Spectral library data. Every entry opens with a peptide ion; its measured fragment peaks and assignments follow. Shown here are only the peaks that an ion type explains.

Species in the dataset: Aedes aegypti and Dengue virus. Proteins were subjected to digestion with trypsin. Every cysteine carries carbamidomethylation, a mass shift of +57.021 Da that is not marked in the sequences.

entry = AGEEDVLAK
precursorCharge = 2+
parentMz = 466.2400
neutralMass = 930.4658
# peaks
72.081/49 = Imm-V
84.045/52 = Imm-E-H2O
84.081/66 = Imm-K-NH3
86.097/100 = Imm-L/I
88.040/7 = Imm-D
101.071/64 = a2
102.055/99 = Imm-E
129.066/98 = b2
129.102/93 = y1-H2O
130.086/31 = y1-NH3
147.112/62 = y1
159.076/35 = internal GE-CO
187.071/50 = internal GE
187.107/7 = internal DV-CO
200.139/13 = y2-H2O
201.123/6 = y2-NH3
215.102/8 = internal DV
218.149/84 = y2
230.113/7 = a3
241.081/15 = internal EE-H2O
245.076/10 = internal ED
258.108/17 = b3
259.090/7 = internal EE
316.113/7 = internal GEE
328.185/13 = internal DVL
331.233/71 = y3
344.145/16 = internal EDV
356.107/14 = internal EED-H2O
374.118/9 = internal EED
430.301/34 = y4
431.138/8 = internal GEED
457.226/8 = internal EDVL
545.327/52 = y5
656.360/15 = y6-H2O
674.369/71 = y6
785.404/11 = y7-H2O
803.412/23 = y7
842.420/9 = y8-H2O
860.432/51 = y8
Estimated confidence: almost certain